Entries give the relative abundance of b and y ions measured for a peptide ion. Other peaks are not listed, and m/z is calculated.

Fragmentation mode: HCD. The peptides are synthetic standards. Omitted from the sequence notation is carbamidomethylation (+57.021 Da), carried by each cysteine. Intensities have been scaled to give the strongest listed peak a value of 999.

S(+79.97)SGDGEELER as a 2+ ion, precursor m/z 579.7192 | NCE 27
175.119  120 "y1";
255.038  60 "b2";
304.162  100 "y2";
417.246  210 "y3";
424.193  20 "y7(2+)";
452.704  40 "y8(2+)";
496.220  20 "y9(2+)";
546.288  320 "y4";
675.331  160 "y5";
732.352  569 "y6";
847.379  999 "y7";
904.401  230 "y8";
991.433  90 "y9"

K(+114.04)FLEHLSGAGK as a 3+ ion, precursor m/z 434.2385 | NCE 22
147.113  90 "y1";
204.134  60 "y2";
266.658  70 "y6(2+)";
332.193  110 "y4";
335.188  160 "y7(2+)";
385.203  360 "b5(2+)";
390.214  110 "b2";
399.709  150 "y8(2+)";
419.225  999 "y5";
441.745  190 "b6(2+)";
456.251  589 "y9(2+)";
485.261  130 "b7(2+)";
503.298  60 "b3";
513.772  40 "b8(2+)";
529.785  440 "y10(2+)";
532.309  420 "y6";
549.291  160 "b9(2+)";
577.801  120 "b10(2+)";
632.340  120 "b4";
669.368  90 "y7";
769.399  160 "b5";
798.410  60 "y8";
911.495  80 "y9";
1058.563  40 "y10"

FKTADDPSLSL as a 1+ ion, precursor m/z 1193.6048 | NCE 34
219.134  230 "y2";
276.171  799 "b2";
332.218  110 "y3";
377.218  270 "b3";
448.255  160 "b4";
516.303  829 "y5";
563.282  440 "b5";
631.330  160 "y6";
678.309  999 "b6";
746.357  210 "y7";
975.478  190 "b9";
1062.510  100 "b10"

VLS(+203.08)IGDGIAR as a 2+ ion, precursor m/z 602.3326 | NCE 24
175.119  40 "y1";
213.160  999 "b2";
246.156  60 "y2";
359.240  10 "y3";
416.262  370 "y4";
503.271  50 "b3";
531.289  110 "y5";
588.310  999 "y6";
701.394  290 "y7";
991.505  250 "y8"

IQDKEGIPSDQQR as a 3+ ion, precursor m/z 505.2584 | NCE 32
175.119  50 "y1";
242.150  110 "b2";
303.178  30 "y2";
336.172  20 "b6(2+)";
357.177  60 "b3";
365.678  829 "y6(2+)";
431.236  160 "y3";
441.240  10 "b8(2+)";
485.272  10 "b4";
546.263  180 "y4";
579.299  20 "y10(2+)";
614.314  30 "b5";
633.295  549 "y5";
636.813  30 "y11(2+)";
671.336  210 "b6";
700.842  30 "y12(2+)";
730.348  999 "y6";
784.420  130 "b7";
843.432  10 "y7";
900.453  50 "y8";
1029.496  30 "y9"